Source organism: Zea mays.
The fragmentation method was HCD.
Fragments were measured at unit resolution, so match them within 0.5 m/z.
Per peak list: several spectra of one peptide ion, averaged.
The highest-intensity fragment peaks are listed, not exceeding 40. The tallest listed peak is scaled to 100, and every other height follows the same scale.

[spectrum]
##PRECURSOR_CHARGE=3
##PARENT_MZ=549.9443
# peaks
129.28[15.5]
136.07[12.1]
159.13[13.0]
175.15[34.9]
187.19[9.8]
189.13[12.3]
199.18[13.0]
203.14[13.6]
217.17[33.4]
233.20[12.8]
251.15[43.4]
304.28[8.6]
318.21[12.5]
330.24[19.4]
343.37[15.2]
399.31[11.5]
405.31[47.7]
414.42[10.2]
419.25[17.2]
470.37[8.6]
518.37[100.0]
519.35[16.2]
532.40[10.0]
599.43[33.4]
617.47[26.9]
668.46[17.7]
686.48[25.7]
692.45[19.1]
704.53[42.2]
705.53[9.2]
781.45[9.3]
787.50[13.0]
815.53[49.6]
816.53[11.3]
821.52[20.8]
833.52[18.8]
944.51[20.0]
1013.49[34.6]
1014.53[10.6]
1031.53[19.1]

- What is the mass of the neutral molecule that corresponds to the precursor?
  It comes to 1646.811 Da, via (m/z − 1.00728) × 3.

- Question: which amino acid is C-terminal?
  R (arginine).

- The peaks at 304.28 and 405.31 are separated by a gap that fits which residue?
  The spacing comes out at 101.03. That corresponds to threonine (T), residue mass 101.05.

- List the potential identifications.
  IREAESEESVLTER
Estimated confidence: 0.99
Runners-up: none

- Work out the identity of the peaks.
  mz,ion
175.15,y1
304.28,y2
405.31,y3
203.14,y3(2+)
518.37,y4
617.47,y5
704.53,y6
833.52,y7
399.31,b3
470.37,b4
599.43,b5
686.48,b6
815.53,b7
944.51,b8
1031.53,b9
668.46,b6-18
519.35,y4 iso1
705.53,y6 iso1
816.53,b7 iso1

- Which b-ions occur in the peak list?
  b3, b4, b5, b6, b7, b8 and b9.

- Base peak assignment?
  The ion at m/z 518.37 is y4, corresponding to the last 4 residues (LTER), charge 1+.

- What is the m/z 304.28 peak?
  m/z 304.28, ion y2, the last 2 residues (ER), charge 1+.